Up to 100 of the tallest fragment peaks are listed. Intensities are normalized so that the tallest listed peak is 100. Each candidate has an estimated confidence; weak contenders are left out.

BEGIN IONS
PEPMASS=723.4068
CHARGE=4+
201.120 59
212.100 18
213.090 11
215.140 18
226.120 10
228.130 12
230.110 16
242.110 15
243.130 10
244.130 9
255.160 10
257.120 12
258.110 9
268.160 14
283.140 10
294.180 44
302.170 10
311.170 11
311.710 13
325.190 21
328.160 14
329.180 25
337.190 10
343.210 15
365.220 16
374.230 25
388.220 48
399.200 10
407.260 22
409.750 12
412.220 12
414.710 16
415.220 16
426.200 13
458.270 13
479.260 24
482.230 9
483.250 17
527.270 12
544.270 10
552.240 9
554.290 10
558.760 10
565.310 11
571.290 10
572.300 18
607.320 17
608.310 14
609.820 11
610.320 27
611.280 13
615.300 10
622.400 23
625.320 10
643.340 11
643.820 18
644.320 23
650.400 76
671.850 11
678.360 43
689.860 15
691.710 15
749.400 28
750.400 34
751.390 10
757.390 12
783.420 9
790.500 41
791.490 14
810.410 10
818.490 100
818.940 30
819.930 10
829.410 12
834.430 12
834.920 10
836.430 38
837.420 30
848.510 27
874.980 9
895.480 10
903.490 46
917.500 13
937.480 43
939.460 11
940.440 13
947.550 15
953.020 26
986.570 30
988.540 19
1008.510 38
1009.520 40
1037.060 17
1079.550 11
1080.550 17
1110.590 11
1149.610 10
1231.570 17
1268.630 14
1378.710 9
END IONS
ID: VSRPPLPAPAVGIGTVHQQQHEAILFK, highly likely
PTMs: none
Chemical formula: C132H212N38O35
Precursor mass error: +0.1 ppm
From protein: 2-oxoadipate dehydrogenase complex component E1 (Dhtkd1, Q4KLP0)
Location: 890-916
Residues whose order the peaks leave open: V1-R3, P4-L6, I13-V16, H17-I24, F26-K27
Peak labels: y2 294.18, y3 407.26, y11 1378.71, y11^2 689.86, y15^2 874.98, y16^2 903.49, y17^2 953.02, y18^2 988.54, y19^2 1037.06, y19^3 691.71, b3 343.21, b6 650.40, b7^2 374.23, b8 818.49, b8^2 409.75, b9^2 458.27, b10 986.57, b7-H2O^2 365.22, a6 622.40, GIGT internal 329.18

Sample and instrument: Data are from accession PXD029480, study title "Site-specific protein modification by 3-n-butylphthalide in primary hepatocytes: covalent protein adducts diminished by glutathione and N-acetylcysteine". The analysed material came from Rattus norvegicus. Primary rat hepatocyte proteins digested and analysed by LC-MS/MS on a Q Exactive HF-X to identify 3-OH-NBP-modified Cys, Lys and Ser sites. Digested with trypsin. Which instrument? Q Exactive HF-X.